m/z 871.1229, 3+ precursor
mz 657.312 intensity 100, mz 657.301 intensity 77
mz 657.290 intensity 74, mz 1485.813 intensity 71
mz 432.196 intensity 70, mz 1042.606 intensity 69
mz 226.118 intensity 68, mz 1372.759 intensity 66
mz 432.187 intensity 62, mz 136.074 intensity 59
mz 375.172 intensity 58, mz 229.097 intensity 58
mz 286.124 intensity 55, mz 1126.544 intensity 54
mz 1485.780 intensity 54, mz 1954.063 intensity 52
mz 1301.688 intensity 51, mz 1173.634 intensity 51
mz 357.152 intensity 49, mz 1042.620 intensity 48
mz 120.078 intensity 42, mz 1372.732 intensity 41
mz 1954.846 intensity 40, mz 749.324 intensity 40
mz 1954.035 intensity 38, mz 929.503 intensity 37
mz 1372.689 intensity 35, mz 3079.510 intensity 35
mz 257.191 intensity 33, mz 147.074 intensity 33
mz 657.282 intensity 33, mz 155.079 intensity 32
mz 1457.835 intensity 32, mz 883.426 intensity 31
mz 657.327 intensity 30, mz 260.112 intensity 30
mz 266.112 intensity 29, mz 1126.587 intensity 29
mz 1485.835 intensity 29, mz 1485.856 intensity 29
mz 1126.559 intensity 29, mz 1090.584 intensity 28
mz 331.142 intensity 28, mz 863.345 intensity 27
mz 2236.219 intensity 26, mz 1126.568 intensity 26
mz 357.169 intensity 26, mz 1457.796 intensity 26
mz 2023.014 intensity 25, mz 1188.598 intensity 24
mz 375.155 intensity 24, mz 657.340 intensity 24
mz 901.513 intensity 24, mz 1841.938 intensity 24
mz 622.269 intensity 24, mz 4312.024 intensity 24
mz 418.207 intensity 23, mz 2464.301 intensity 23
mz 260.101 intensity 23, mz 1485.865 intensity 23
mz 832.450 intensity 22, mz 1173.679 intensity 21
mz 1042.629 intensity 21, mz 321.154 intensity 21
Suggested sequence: KMRMATPLLMQALPMGALPQGPMQ
How sure: 90%
Other possibilities: none
Theoretical neutral mass: 2610.3341 Da
Backbone bonds with an ion: 11 of 23
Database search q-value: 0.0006
Protein match: HLA class II histocompatibility antigen gamma chain (CD74, P04233)
Taxon: Homo sapiens
Measured neutral mass: 2610.347 Da
Order taken from the database: K1-L8, P14-A17, P19-Q20, P22-M23
Fragment annotation:
m/z 147.074: y1
m/z 375.172: y3
m/z 432.187: y4
m/z 657.301: y6
m/z 1126.544: y11
m/z 929.503: b8
m/z 1042.606: b9
m/z 1173.634: b10
m/z 1301.688: b11
m/z 1372.732: b12
m/z 1485.813: b13
m/z 1841.938: b17
m/z 1090.584: b20++
m/z 901.513: a8
m/z 1457.835: a13
m/z 286.124: PMG internal
m/z 331.142: MQA internal

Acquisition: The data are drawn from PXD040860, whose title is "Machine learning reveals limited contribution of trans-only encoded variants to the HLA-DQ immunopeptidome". Sample source (organism): Homo sapiens. Conditions of this sample: run type: fraction series; strain: IHW09023; material: HLA-homozygous B lymphoblastoid cells; medium: RPMI with 15% fetal bovine serum and sodium pyruvate; extract: HLA-DQ-bound peptides (SPVL3 antibody affinity eluate); fraction: RP-HPLC fraction 26. These peptides were analyzed without prior protease digestion. The mass spectrometer was TripleTOF 5600.